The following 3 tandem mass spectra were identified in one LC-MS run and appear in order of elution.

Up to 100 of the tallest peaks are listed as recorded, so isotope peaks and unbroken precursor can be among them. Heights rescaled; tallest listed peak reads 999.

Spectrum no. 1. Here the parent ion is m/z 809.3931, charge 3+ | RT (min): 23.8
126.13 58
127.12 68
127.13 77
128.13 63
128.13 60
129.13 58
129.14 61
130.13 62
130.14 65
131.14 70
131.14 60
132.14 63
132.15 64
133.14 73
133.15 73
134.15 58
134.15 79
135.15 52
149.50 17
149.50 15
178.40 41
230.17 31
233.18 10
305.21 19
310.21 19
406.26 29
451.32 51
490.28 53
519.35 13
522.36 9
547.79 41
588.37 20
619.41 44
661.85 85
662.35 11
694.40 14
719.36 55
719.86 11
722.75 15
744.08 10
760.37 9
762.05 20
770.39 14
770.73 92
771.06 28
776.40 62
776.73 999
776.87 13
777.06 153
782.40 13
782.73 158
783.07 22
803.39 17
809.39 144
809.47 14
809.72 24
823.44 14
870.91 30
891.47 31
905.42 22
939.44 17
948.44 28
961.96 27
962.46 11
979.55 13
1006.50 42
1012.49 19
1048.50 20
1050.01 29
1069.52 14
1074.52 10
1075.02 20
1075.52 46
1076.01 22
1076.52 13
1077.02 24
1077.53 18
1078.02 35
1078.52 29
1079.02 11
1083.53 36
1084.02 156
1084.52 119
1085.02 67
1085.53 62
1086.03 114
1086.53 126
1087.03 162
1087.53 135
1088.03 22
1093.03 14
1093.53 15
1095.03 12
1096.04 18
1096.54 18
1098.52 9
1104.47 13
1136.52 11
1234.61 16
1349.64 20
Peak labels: y(1) at 451.32; y(3) at 694.40; y(4) at 823.44; y(5) at 979.55; y(5)²⁺ at 490.28; y(6)²⁺ at 547.79; y(8)²⁺ at 661.85; y(9)²⁺ at 719.36; y(10)²⁺ at 776.87; y(12)²⁺ at 870.91; b(1) at 406.26; b(2) at 519.35; b(7) at 1104.47; y(13)-H3PO4²⁺ at 905.42; y(14)-H3PO4²⁺ at 961.96; b(3)-H3PO4 at 588.37; b(6)-H3PO4 at 891.47; b(7)-H3PO4 at 1006.50; b(9)-H3PO4 at 1234.61; b(10)-H3PO4 at 1349.64; b(14)-H3PO4²⁺ at 939.44; precursor-H3PO4³⁺ at 776.73; precursor-H2O³⁺ at 803.39; precursor³⁺ at 809.39; tag ion at 305.21; reporter ion at 126.13; reporter ion at 127.12; reporter ion at 127.13; reporter ion at 128.13; reporter ion at 128.13; reporter ion at 129.13; reporter ion at 129.14; reporter ion at 130.13; reporter ion at 130.14; reporter ion at 131.14; reporter ion at 131.14; reporter ion at 132.14; reporter ion at 132.15; reporter ion at 133.14; reporter ion at 133.15; reporter ion at 134.15; reporter ion at 134.15; reporter ion at 135.15; y(8)²⁺ iso1 at 662.35; y(9)²⁺ iso1 at 719.86; precursor-H3PO4³⁺ iso1 at 777.06; precursor³⁺ iso1 at 809.72; y(14)-H3PO4²⁺ iso1 at 962.46
Match: [TMTpro]-TLS[Phospho]TSDDVEDRENEK[TMTpro] (90%) / [TMTpro]-TLSTS[Phospho]DDVEDRENEK[TMTpro] (5%)
Formula: C84[13C]14H163N22[15N]4O42P | Cleavages seen: 11 of 14 | From protein: Exocyst complex component 4 (EXOC4, Q96A65) | Protein positions: 30-44

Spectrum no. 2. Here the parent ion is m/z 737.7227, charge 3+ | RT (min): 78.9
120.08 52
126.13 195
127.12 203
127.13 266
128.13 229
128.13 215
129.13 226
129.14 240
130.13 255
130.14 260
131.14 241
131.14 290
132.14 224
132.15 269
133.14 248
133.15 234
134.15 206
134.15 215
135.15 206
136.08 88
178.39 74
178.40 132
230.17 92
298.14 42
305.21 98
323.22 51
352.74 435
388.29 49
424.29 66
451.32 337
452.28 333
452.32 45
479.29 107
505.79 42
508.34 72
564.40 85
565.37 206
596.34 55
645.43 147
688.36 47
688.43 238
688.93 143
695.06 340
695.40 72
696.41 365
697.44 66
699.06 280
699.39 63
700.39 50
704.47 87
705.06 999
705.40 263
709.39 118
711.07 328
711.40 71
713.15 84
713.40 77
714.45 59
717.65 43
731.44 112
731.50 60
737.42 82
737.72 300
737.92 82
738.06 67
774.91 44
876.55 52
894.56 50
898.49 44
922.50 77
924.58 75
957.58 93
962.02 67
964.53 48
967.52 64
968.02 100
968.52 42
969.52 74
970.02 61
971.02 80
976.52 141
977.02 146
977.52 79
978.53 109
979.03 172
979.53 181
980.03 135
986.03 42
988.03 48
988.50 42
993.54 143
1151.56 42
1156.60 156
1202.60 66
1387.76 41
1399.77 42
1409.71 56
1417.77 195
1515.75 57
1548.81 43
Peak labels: y(1) at 451.32; y(3) at 704.47; y(3)²⁺ at 352.74; y(10) at 1515.75; b(1) at 452.28; b(2) at 565.37; b(3) at 696.41; b(5) at 922.50; b(6) at 993.54; b(7) at 1156.60; y(6)-H3PO4 at 957.58; y(6)-H3PO4²⁺ at 479.29; y(8)-H3PO4²⁺ at 596.34; y(10)-H3PO4 at 1417.77; y(10)-H3PO4²⁺ at 709.39; y(11)-H3PO4 at 1548.81; y(11)-H3PO4²⁺ at 774.91; b(10)-H3PO4 at 1409.71; a(1) at 424.29; precursor-H3PO4³⁺ at 705.06; precursor³⁺ at 737.72; int PEA at 298.14; immonium F at 120.08; immonium Y at 136.08; tag ion at 305.21; reporter ion at 126.13; reporter ion at 127.12; reporter ion at 127.13; reporter ion at 128.13; reporter ion at 128.13; reporter ion at 129.13; reporter ion at 129.14; reporter ion at 130.13; reporter ion at 130.14; reporter ion at 131.14; reporter ion at 131.14; reporter ion at 132.14; reporter ion at 132.15; reporter ion at 133.14; reporter ion at 133.15; reporter ion at 134.15; reporter ion at 134.15; reporter ion at 135.15; y(1) iso1 at 452.32; precursor-H3PO4³⁺ iso1 at 705.40; precursor³⁺ iso1 at 738.06
Match: [TMTpro]-FLMPEAYPSS[Phospho]PRK[TMTpro] (90%) / [TMTpro]-FLMPEAYPS[Phospho]SPRK[TMTpro] (10%)
Formula: C86[13C]14H158N19[15N]4O28PS | Cleavages seen: 8 of 12 | From protein: Signal-induced proliferation-associated 1-like protein 1 (SIPA1L1, O43166) | Protein positions: 153-165

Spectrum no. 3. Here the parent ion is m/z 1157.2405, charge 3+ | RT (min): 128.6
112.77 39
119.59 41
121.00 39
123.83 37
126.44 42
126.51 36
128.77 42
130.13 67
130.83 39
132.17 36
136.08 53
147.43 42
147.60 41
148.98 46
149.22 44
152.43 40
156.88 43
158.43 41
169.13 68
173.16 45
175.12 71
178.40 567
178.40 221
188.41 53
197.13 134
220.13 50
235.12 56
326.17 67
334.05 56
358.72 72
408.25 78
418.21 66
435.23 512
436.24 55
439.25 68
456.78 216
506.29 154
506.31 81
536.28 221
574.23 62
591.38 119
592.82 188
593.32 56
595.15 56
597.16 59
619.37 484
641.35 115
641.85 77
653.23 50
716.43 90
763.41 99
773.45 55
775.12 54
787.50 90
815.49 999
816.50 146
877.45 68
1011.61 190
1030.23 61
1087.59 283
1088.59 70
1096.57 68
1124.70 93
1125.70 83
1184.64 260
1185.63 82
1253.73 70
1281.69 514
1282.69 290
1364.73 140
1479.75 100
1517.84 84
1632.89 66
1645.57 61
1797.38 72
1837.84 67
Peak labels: y(1) at 175.12; y(3) at 435.23; y(4) at 536.28; y(6) at 763.41; y(7) at 877.45; y(9) at 1087.59; y(10) at 1184.64; y(10)²⁺ at 592.82; y(11) at 1281.69; y(11)²⁺ at 641.35; b(2) at 506.29; b(3) at 619.37; b(4) at 716.43; b(5) at 815.49; b(7) at 1011.61; b(8) at 1124.70; b(9) at 1253.73; y(3)-NH3 at 418.21; y(12)-H3PO4 at 1364.73; y(13)-H3PO4 at 1479.75; a(3) at 591.38; a(5) at 787.50; int PV-CO at 169.13; int PV at 197.13; int PVLE at 439.25; immonium Y at 136.08; reporter ion at 130.13; y(3) iso1 at 436.24; y(10)²⁺ iso1 at 593.32; y(11)²⁺ iso1 at 641.85; b(5) iso1 at 816.50; y(9) iso1 at 1088.59; b(8) iso1 at 1125.70; y(10) iso1 at 1185.63; y(11) iso1 at 1282.69
Match: [TMTpro]-NSLPVPVLETYNTC[Carbamidomethyl]DT[Phospho]PPPLNNLTPYR (98%)
Formula: C145[13C]7H239N36[15N]2O50PS | Cleavages seen: 15 of 26 | From protein: Actin-binding protein WASF2 (WASF2, Q9Y6W5) | Protein positions: 114-140

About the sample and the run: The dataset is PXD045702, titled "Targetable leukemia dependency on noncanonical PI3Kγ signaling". The sample is from Homo sapiens. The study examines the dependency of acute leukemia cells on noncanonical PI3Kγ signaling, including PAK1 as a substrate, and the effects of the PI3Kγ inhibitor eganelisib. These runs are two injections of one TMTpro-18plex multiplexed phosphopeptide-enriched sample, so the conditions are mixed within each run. The digest was prepared with trypsin. The peptide ions were fragmented by HCD; the mass spectrometer was Orbitrap Fusion Lumos.